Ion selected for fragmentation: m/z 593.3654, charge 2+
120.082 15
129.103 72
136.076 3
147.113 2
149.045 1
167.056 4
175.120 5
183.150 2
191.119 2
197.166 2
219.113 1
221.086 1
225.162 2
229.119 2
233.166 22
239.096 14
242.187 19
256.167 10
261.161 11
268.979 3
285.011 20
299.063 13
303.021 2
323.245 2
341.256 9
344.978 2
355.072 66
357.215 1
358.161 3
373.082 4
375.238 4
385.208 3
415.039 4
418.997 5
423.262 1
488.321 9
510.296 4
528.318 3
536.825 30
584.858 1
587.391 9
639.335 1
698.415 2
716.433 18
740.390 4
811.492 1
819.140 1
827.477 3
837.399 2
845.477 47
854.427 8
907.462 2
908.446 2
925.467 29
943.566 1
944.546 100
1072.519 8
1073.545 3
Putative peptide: IKVQ(deam)EVILSR
ID confidence: 99%
Mods: deamidation on Q4
Calculated mass: 1184.7129 Da
Backbone bonds with an ion: 8 of 9
Protein: tRNA-splicing endonuclease subunit Sen2 (TSEN2, Q8NCE0)
Taxon: Homo sapiens
Observed mass: 1184.716 Da
Interpreted peaks:
175.120 y1
225.162 b2-17
229.119 int(VQ(deam))
242.187 b2
323.245 b3-18
341.256 b3
357.215 int(KVQ(deam))
358.161 int(VQ(deam)E)
375.238 y3
488.321 y4
536.825 y9(2+)
584.858 precursor-17(2+)
587.391 y5
698.415 b6
716.433 y6
811.492 b7
845.477 y7
944.546 y8

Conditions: The sample under study is from Homo sapiens. Cleaved with trypsin. Peptide fragmentation: HCD.